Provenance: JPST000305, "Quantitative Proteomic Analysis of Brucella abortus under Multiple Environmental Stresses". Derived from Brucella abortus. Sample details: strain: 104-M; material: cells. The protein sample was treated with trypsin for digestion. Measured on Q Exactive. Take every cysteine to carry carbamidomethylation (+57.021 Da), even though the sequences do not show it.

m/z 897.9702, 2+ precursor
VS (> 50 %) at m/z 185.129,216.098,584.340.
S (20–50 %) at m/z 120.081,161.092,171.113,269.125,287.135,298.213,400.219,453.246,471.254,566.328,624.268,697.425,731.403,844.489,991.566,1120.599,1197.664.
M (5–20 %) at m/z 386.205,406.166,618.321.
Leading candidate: ALISQALFFEEASQVAA 99%
Elemental formula: C82H127N19O26 | Error: +3.3 ppm | Bonds covered: 8 of 16 | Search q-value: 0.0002 | Protein match: Response regulator (BruAb1_1644, Q57BM0) | Protein's organism: Brucella abortus
Fragment matches:
ion	m/z
imm(F)	120.081
y2+	161.092
internal VA	171.113
b2+	185.129
internal SQ	216.098
internal SQA-H2O	269.125
internal SQA	287.135
b3+	298.213
internal ASQV	386.205
internal ISQA	400.219
b6-H2O+	566.328
b6+	584.340
b7+	697.425
b8+	844.489
b9+	991.566
b10+	1120.599